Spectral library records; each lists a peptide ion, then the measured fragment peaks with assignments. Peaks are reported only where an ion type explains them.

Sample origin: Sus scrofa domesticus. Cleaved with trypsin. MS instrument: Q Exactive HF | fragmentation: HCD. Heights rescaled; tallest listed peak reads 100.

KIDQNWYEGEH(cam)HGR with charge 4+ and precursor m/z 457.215
430.692: 100% [y7-H2O(2+)]
375.175: 73% [y6(2+)]
159.092: 71% [immonium W]
521.228: 66% [y8(2+)]
136.076: 47% [immonium Y]
439.697: 33% [y7(2+)]
749.343: 30% [y6]
282.145: 17% [y4(2+)]
369.200: 16% [y3]
175.119: 15% [y1]
582.289: 15% [b5-NH3]
232.140: 13% [y2]
878.389: 13% [y7]
563.279: 12% [y4]
357.214: 10% [b3]
512.720: 8% [y8-NH3(2+)]
605.759: 7% [y9-NH3(2+)]
244.094: 7% [int(DQ)]
599.315: 7% [b5]
768.370: 7% [b6-NH3]
337.660: 6% [y5-H2O(2+)]
Estimated probability: 90%